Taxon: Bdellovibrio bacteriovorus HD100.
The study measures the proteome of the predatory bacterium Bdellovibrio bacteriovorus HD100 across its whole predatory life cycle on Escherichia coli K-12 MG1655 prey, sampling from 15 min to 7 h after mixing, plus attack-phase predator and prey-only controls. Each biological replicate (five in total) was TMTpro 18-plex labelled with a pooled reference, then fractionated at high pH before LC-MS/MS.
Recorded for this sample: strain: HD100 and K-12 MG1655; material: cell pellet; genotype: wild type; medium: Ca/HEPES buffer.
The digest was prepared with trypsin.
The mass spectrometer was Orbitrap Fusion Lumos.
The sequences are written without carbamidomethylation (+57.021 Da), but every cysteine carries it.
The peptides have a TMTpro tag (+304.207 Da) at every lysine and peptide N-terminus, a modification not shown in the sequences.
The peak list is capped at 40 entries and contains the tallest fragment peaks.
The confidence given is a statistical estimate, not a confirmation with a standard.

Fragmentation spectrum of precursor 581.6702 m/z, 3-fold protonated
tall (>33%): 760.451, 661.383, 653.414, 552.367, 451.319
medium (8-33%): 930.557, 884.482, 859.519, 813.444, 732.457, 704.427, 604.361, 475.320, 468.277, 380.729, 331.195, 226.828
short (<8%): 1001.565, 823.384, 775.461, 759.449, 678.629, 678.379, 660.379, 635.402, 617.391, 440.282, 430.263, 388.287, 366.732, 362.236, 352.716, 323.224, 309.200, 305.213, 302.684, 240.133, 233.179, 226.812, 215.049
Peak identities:
- y1, 451.319
- y2, 552.367
- y3, 653.414
- y4, 813.444
- y5, 884.482
- b1, 362.236
- b2, 475.320
- b3, 604.361
- b4, 661.383
- b5, 760.451
- b6, 859.519
- b7, 930.557
- y3-H2O, 635.402
- a5, 732.457
- tag ion, 305.213
Proposed peptide: GLEGVVACTTK
Match probability: 99%
Mods: only the fixed ones; Elemental formula: C63[13C]14H133N15[15N]4O23S; Monoisotopic mass: 1741.9894 Da; Error: -0.3 ppm; Intensity explained: 74%; Backbone bonds with an ion: 10 of 10; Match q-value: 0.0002; Precursor neutral mass: 1741.989 Da; Order not fixed by the main ion series: none